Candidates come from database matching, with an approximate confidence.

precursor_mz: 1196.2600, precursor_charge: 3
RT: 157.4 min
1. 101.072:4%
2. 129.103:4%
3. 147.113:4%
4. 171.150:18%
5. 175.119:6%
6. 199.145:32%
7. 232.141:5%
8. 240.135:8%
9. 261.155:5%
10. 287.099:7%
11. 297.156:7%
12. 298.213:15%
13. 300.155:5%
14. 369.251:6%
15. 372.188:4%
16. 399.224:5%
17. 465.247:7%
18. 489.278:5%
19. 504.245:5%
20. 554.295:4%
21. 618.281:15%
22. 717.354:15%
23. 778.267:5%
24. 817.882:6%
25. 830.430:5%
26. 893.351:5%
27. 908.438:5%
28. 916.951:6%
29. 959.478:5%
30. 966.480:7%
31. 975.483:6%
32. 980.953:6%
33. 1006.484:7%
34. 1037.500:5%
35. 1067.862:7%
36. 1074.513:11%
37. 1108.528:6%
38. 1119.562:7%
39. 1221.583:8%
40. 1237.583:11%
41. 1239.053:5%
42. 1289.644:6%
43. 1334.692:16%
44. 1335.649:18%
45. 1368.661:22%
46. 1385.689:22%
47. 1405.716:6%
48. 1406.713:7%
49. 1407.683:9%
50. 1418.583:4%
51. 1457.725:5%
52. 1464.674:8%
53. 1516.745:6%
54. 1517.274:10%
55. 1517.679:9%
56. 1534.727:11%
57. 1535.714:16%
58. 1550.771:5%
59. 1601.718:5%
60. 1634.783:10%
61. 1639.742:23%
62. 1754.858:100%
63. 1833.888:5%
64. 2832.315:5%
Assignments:
y1-H2O 129.103
y1 147.113
y2 261.155
int(NDG) 287.099
int(VVV) 298.213
int(VAE) 300.155
int(VVVA) 369.251
y3-H2O 372.188
int(VVAE) 399.224
y4 504.245
y5 618.281
y6 717.354
y14²⁺ 817.882
y7 830.430
y16-NH3²⁺ 908.438
y16²⁺ 916.951
y8 959.478
y9 1074.513
y10 1221.583
y12 1464.674
y13-H2O 1517.679
y13 1535.714
y14 1634.783
Proposed sequence: YLKSEPIPESNDGPVKVVVAENFDEIVNNENK
Estimated probability: 90%
Chemical formula: C158H248N40O55
Mass error: -7.2 ppm
Matched intensity: 28%
Cleavages seen: 13 of 31
Neutral mass: 3585.758 Da
Residues the ladder does not order: Y1-K16, E21-N22, N29-E30

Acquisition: Sample species: Homo sapiens. Experimental condition: material: cells; extract: HLA class I bound peptides (immunoprecipitation); fraction: SCX fraction 1. Fragmentation was carried out by HCD.